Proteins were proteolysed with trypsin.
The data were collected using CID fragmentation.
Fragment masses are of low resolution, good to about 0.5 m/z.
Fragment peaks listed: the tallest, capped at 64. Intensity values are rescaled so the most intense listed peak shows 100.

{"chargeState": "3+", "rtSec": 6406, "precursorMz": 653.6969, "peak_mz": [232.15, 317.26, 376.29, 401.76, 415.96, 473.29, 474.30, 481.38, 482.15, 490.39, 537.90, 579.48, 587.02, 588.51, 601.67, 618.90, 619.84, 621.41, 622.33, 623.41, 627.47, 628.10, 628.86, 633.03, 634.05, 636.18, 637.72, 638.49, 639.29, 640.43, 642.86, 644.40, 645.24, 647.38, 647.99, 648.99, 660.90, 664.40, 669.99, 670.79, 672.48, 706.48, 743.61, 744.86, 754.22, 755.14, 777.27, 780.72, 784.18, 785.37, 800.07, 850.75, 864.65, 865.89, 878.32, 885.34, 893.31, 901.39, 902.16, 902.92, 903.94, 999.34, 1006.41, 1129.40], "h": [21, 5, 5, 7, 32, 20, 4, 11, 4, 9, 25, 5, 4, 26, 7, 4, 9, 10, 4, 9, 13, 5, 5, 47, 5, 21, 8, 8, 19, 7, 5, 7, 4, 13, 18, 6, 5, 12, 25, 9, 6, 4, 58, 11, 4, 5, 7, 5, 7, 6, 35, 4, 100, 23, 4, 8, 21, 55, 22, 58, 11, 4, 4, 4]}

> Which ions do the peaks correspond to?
{"864.65": "b11^2+", "743.61": "b9^2+", "800.07": "b10^2+", "415.96": "b4^2+", "588.51": "b7^2+", "669.99": "b8^2+", "537.90": "b6^2+", "893.31": "b12^2+", "232.15": "y2", "647.99": "p-H2O^3+", "627.47": "b2-NH3", "481.38": "b5^2+", "621.41": "y5", "885.34": "y7", "644.40": "b2", "622.33": "y5 M+1"}

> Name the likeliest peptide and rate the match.
(tmt)-GK(tmt)GEMLTYFLEGR
Match confidence: confident

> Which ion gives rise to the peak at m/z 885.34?
m/z 885.34 is assigned as y7, that is, the last 7 residues (TYFLEGR), charge 1+.

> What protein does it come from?
Adenylate cyclase type 1 (Adcy1, O88444), residues 1044 to 1056.

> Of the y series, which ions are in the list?
y2, y5 and y7.

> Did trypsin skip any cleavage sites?
The chain stayed uncut after K2, which makes 1.